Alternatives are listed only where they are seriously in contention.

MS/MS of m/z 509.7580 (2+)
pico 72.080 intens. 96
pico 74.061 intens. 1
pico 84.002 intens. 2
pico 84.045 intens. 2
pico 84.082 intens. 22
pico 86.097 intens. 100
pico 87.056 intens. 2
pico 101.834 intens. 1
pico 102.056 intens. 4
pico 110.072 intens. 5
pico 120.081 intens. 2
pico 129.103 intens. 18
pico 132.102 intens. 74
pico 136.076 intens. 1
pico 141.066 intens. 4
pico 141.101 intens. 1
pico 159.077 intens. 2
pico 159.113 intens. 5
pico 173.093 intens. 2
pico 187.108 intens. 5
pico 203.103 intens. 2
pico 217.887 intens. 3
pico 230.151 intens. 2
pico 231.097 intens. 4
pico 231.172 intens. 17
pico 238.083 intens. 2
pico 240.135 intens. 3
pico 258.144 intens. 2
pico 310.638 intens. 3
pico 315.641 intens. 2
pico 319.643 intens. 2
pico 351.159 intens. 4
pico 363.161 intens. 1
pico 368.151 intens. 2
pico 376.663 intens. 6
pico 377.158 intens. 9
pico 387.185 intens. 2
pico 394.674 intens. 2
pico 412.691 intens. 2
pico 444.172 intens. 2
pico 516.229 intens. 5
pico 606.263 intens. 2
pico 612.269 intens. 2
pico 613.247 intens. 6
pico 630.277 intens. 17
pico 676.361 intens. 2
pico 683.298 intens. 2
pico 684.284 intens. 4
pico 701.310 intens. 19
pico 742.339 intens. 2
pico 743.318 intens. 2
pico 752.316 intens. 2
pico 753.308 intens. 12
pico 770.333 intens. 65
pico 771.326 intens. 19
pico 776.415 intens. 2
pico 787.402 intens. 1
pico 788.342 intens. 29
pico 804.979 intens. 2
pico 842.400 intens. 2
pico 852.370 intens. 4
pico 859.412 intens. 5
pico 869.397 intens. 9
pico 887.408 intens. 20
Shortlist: {"KEEENASVI": "99%"}
Modified residues: none
Calculated monoisotopic mass: 1017.4979 Da
Taxon: Homo sapiens
Labelled peaks:
pico 72.080 intens. 96 [immonium V]
pico 74.061 intens. 1 [n/a]
pico 84.002 intens. 2 [n/a]
pico 84.045 intens. 2 [immonium E-H2O]
pico 84.082 intens. 22 [immonium K-NH3]
pico 86.097 intens. 100 [immonium L/I]
pico 87.056 intens. 2 [immonium N]
pico 101.834 intens. 1 [n/a]
pico 102.056 intens. 4 [immonium E]
pico 110.072 intens. 5 [n/a]
pico 120.081 intens. 2 [n/a]
pico 129.103 intens. 18 [n/a]
pico 132.102 intens. 74 [y(1)]
pico 136.076 intens. 1 [n/a]
pico 141.066 intens. 4 [int AS-H2O]
pico 141.101 intens. 1 [n/a]
pico 159.077 intens. 2 [int AS]
pico 159.113 intens. 5 [int SV-CO]
pico 173.093 intens. 2 [n/a]
pico 187.108 intens. 5 [int SV]
pico 203.103 intens. 2 [n/a]
pico 217.887 intens. 3 [n/a]
pico 230.151 intens. 2 [a(2)]
pico 231.097 intens. 4 [n/a]
pico 231.172 intens. 17 [y(2)]
pico 238.083 intens. 2 [n/a]
pico 240.135 intens. 3 [b(2)-H2O]
pico 258.144 intens. 2 [b(2)]
pico 310.638 intens. 3 [n/a]
pico 315.641 intens. 2 [b(5)^2+]
pico 319.643 intens. 2 [n/a]
pico 351.159 intens. 4 [b(6)^2+]
pico 363.161 intens. 1 [n/a]
pico 368.151 intens. 2 [n/a]
pico 376.663 intens. 6 [n/a]
pico 377.158 intens. 9 [n/a]
pico 387.185 intens. 2 [b(3)]
pico 394.674 intens. 2 [b(7)^2+]
pico 412.691 intens. 2 [n/a]
pico 444.172 intens. 2 [int EENA]
pico 516.229 intens. 5 [b(4)]
pico 606.263 intens. 2 [n/a]
pico 612.269 intens. 2 [b(5)-H2O]
pico 613.247 intens. 6 [b(5)-NH3]
pico 630.277 intens. 17 [b(5)]
pico 676.361 intens. 2 [n/a]
pico 683.298 intens. 2 [b(6)-H2O]
pico 684.284 intens. 4 [b(6)-NH3]
pico 701.310 intens. 19 [b(6)]
pico 742.339 intens. 2 [n/a]
pico 743.318 intens. 2 [n/a]
pico 752.316 intens. 2 [n/a]
pico 753.308 intens. 12 [n/a]
pico 770.333 intens. 65 [b(7)-H2O]
pico 771.326 intens. 19 [b(7)-NH3]
pico 776.415 intens. 2 [n/a]
pico 787.402 intens. 1 [n/a]
pico 788.342 intens. 29 [b(7)]
pico 804.979 intens. 2 [n/a]
pico 842.400 intens. 2 [n/a]
pico 852.370 intens. 4 [n/a]
pico 859.412 intens. 5 [a(8)]
pico 869.397 intens. 9 [b(8)-H2O]
pico 887.408 intens. 20 [b(8)]

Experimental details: The analysed material came from Homo sapiens. Recorded for this sample: extract: MHC class I immunoprecipitated peptides. There was no protease digestion in this experiment. Spectrometer: orbitrap.